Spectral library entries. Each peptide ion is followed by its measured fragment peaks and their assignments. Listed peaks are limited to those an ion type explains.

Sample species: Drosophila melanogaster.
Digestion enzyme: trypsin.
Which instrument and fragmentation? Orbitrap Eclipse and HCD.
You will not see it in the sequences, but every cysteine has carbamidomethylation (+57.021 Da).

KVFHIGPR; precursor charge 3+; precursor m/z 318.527
110.0711;100 <imm H>
120.0806;85 <imm F>
155.0811;8 <int GP>
158.0921;10 <y1-NH3>
175.1188;47 <y1>
223.1552;26 <int HI-CO>
251.1501;48 <int HI>
257.1396;10 <int FH-CO>
272.1719;10 <y2>
285.1349;13 <int FH>
290.1716;15 <y5++>
312.1666;11 <y3-NH3>
329.1931;41 <y3>
375.2349;9 <b3>
442.2764;43 <y4>
579.3364;18 <y5>
Probability correct: 99%

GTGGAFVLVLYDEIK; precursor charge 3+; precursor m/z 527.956
136.0755;42 <imm Y>
147.1127;20 <y1>
159.0763;16 <b2>
185.1647;28 <int VL-CO>
213.1598;21 <int VL>
245.0767;12 <int DE>
260.1971;23 <y2>
279.0979;10 <int YD>
371.2294;15 <y3-H2O>
389.2394;11 <y3>
392.1815;12 <int LYD>
408.1400;30 <int YDE>
473.2142;26 <b6-H2O>
504.2659;25 <y4>
521.2239;22 <int LYDE>
572.2827;43 <b7-H2O>
590.2924;14 <b7>
667.3298;95 <y5>
685.3658;31 <b8-H2O>
703.3773;14 <b8>
780.4131;100 <y6>
784.4350;10 <b9-H2O>
879.4807;56 <y7>
992.5639;31 <y8>
Probability correct: 99%

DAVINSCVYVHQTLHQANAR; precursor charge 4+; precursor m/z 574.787
159.0765;80 <a2>
175.1190;55 <y1>
187.0713;100 <b2>
286.1404;49 <b3>
559.2954;46 <y5>
588.3057;81 <y10++>
696.3530;50 <y6>
719.3713;88 <y12++>
768.9052;48 <y13++>
892.4379;45 <y15++>
892.9382;59 <y15++ M+1>
910.4836;55 <y8>
949.4585;44 <y16++>
949.9594;56 <y16++ M+1>
1038.5443;50 <y9>
1175.6016;44 <y10>
Probability correct: 99%

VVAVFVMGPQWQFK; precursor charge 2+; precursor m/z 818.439
143.1176;18 <int VA-CO>
147.1125;19 <y1>
159.0914;24 <imm W>
171.1125;29 <int VA>
171.1489;41 <a2>
199.1438;67 <b2>
226.1184;17 <int PQ>
247.1438;15 <int VF>
270.1814;94 <b3>
283.1408;12 <int GPQ>
294.1815;13 <y2>
318.1812;23 <int AVF>
341.2540;18 <a4>
346.2119;14 <int VFV>
369.2495;22 <b4>
417.2493;40 <int VAVF>
422.2396;12 <y3>
516.3173;33 <b5>
608.3171;27 <y4>
833.4283;45 <y6>
890.4508;100 <y7>
1021.4907;85 <y8>
1120.5593;45 <y9>
1267.6265;71 <y10>
1366.6953;14 <y11>
1437.7362;16 <y12>
Probability correct: 99%